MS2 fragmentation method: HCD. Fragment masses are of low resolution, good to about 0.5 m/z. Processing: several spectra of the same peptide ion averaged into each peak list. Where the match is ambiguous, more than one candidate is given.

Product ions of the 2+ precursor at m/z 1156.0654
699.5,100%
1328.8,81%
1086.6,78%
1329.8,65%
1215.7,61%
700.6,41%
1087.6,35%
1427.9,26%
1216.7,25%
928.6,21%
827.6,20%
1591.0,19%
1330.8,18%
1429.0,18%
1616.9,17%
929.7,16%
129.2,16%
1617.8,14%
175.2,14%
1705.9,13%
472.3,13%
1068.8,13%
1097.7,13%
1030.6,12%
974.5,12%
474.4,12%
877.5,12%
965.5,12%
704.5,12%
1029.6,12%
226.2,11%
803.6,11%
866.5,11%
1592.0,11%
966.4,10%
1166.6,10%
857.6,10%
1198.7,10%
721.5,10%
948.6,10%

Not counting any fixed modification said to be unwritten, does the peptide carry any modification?
No.

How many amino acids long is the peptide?
Its length is 21 residues.

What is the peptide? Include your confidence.
1. ATMSNTDYVLEGTTQPQSIVR | 0.99

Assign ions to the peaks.
175.2 y1 +R
474.4 y4 +SIV
699.5 y6 +PQ
827.6 y7 +Q
928.6 y8 +T
1029.6 y9 +T
1086.6 y10 +G
1215.7 y11 +E
1328.8 y12 +L
1427.9 y13 +V
1591.0 y14 +Y
1705.9 y15 +D
721.5 b7
1198.7 y11-NH3
704.5 b7-NH3
866.5 b8-H2O
965.5 b9-H2O
700.6 y6+i
1087.6 y10+i
1216.7 y11+i
1329.8 y12+i
1429.0 y13+i
1592.0 y14+i

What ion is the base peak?
That peak, m/z 699.5, is y6: the last 6 residues (PQSIVR), charge 1+.

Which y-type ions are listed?
y1, y4, y6, y7, y8, y9, y10, y11, y12, y13, y14 and y15.

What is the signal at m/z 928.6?
Peak m/z 928.6 -> y8: the last 8 residues (TQPQSIVR), charge 1+.

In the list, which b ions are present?
b7.